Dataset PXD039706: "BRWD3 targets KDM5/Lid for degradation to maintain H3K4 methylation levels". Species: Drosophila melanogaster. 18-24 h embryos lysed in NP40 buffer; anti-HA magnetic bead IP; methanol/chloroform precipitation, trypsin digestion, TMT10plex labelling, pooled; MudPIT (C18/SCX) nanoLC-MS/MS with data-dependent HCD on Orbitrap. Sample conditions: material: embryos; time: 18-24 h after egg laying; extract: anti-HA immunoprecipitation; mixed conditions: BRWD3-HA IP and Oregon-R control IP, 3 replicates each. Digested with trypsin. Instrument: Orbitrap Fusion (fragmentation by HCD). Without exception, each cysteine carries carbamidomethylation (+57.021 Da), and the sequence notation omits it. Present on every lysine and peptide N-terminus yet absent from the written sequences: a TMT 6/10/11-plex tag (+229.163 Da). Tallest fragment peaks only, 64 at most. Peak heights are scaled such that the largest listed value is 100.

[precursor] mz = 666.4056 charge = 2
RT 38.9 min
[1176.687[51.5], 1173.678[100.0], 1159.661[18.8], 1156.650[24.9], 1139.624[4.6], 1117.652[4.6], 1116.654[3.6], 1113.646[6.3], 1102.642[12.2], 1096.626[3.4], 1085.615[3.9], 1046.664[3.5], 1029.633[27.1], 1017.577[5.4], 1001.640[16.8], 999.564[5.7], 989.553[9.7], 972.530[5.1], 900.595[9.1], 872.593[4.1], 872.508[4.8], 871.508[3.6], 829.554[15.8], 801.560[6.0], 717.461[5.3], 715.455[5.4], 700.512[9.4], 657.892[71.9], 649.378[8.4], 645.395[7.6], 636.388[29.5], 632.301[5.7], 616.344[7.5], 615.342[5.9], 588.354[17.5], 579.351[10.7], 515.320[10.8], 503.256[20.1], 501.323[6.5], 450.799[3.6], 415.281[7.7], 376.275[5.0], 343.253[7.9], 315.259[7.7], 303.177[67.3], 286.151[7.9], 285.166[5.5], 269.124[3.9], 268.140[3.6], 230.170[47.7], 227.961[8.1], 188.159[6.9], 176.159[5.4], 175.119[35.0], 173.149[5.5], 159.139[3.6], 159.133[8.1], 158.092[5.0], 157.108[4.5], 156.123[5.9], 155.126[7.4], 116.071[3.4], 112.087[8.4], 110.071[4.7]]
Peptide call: LKEAEQR
Certainty: 99%
Calculated mass: 1330.7974 Da
Error: -0.6 ppm
Intensity explained: 50%
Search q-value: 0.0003
Protein: Tropomyosin-2 (Tm2, P09491)
Protein positions: 232-238
Neutral mass: 1330.797 Da
Peaks accounted for:
immonium R-NH3	112.087
y1-H2O	157.108
y1-NH3	158.092
y1	175.119
tag ion	230.170
y2-H2O	285.166
y2-NH3	286.151
y2	303.177
a1	315.259
b1	343.253
b4++	450.799
y4	503.256
b5++	515.320
b6++	579.351
y5	632.301
precursor-NH3++	657.892
b2	700.512
a3	801.560
b3	829.554
a4	872.593
b4	900.595
y6-NH3	972.530
y6	989.553
a5	1001.640
b5	1029.633